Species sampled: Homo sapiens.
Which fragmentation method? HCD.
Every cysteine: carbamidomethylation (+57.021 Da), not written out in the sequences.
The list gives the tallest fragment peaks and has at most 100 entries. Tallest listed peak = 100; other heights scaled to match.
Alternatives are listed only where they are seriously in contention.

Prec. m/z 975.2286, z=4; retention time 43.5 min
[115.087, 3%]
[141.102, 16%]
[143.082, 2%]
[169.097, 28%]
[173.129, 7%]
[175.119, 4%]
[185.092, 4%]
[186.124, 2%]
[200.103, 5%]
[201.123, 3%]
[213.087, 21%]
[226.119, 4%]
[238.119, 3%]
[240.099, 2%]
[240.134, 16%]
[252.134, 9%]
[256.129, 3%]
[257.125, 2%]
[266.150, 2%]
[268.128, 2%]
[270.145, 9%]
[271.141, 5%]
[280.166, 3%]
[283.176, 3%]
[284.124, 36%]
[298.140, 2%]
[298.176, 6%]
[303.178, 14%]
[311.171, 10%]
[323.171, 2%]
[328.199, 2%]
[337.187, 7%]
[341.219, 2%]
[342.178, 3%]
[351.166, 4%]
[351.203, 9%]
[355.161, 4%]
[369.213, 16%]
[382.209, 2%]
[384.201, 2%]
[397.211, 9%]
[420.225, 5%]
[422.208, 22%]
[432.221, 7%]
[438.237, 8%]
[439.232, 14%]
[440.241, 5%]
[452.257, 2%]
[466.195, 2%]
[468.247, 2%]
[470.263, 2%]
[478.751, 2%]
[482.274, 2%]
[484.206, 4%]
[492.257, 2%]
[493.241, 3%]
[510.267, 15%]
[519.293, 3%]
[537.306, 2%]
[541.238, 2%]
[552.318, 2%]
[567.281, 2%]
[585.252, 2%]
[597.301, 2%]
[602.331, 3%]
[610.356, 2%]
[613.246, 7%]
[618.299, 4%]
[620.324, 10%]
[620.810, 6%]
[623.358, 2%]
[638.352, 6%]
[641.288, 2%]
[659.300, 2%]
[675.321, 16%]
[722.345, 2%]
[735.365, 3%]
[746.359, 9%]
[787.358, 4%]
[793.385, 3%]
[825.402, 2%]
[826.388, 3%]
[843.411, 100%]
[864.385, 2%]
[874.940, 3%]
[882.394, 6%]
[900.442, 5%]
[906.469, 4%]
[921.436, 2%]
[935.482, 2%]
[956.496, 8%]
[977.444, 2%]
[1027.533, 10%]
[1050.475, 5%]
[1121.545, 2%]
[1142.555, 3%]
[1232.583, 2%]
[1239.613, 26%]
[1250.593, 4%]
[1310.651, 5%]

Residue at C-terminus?
Arginine, symbol R.

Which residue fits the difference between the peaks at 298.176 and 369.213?
They sit 71.037 apart, and that matches alanine (A) (residue mass 71.037).

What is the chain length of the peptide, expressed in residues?
39 residues in total.

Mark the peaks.
175.119 [y_1 +R], 303.178 [y_2 +Q], 432.221 [y_3 +E], 618.299 [y_4 +W], 675.321 [y_5 +G], 746.359 [y_6 +A], 843.411 [y_7 +P], 422.208 [y_7 2+], 956.496 [y_8 +L], 478.751 [y_8 2+], 1027.533 [y_9 +A], 1142.555 [y_10 +D], 1239.613 [y_11 +P], 1310.651 [y_12 +A], 874.940 [y_17 2+], 201.123 [b_2 +SL], 298.176 [b_3 +P], 369.213 [b_4 +A], 537.306 [b_6 +PA], 638.352 [b_7 +T], 935.482 [b_10 +PAE], 1121.545 [b_12 +GE], 1250.593 [b_13 +E], 825.402 [y_7-H2O], 826.388 [y_7-NH3], 280.166 [b_3-H2O], 351.203 [b_4-H2O], 519.293 [b_6-H2O], 1232.583 [b_13-H2O], 173.129 [a_2], 341.219 [a_4], 610.356 [a_7], 115.087 [int. AA-CO], 141.102 [int. PA-CO], 143.082 [int. AA], 169.097 [int. PA], 185.092 [int. PS], 200.103 [int. AQ], 213.087 [int. PD], 226.119 [int. PAG], 240.134 [int. APA], 252.134 [int. PAT-H2O], 257.125 [int. QQ], 266.150 [int. PAP], 270.145 [int. PAT], 271.141 [int. AAQ], 284.124 [int. APD], 298.140 [int. PAE], 311.171 [int. PAAA], 337.187 [int. PAPA], 342.178 [int. AAAQ], 355.161 [int. PAEG], 397.211 [int. PDAL], 438.237 [int. PAPAT], 439.232 [int. PAAAQ], 484.206 [int. PAEGE], 510.267 [int. PAAAQA], 541.238 [int. PAGWE], 567.281 [int. PATPAE], 613.246 [int. PAEGEE]

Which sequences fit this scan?
SLPAPATPAEGEEPSTSGTQQLPAAAQAPDALPAGWEQR (0.99)